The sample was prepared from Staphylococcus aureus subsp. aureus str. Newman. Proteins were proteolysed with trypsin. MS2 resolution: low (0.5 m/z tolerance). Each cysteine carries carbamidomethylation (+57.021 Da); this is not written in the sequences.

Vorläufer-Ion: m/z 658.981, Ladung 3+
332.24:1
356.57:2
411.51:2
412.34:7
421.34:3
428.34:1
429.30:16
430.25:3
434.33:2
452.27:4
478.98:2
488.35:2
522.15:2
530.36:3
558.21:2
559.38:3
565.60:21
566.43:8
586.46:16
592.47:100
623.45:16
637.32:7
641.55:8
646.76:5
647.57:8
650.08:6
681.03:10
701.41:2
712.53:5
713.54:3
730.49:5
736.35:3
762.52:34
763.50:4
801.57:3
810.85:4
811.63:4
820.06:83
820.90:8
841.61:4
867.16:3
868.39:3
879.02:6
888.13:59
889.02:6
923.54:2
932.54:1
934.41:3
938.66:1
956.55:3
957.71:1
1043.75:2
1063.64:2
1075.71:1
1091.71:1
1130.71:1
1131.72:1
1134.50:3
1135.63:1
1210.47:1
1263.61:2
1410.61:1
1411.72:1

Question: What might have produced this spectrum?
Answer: SIK(+8.01)DYDDSSDEFK(+8.01)PFR(+10.01) 0.99

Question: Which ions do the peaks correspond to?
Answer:
412.34	y3-17
421.34	y6^2+
429.30	y3
430.25	y3 isotope
452.27	b4
565.60	y4
566.43	y4 isotope
586.46	y14-18^3+
592.47	y14^3+
623.45	y10^2+ or b11-18^2+
681.03	y11^2+
712.53	y5
730.49	b6
762.52	y12^2+
820.06	y13^2+
841.61	y6
879.02	y14-18^2+
888.13	y14^2+
932.54	b8
956.55	y7
957.71	y7 isotope
1130.71	y9
1131.72	y9 isotope
1134.50	b10
1135.63	b10 isotope
1263.61	b11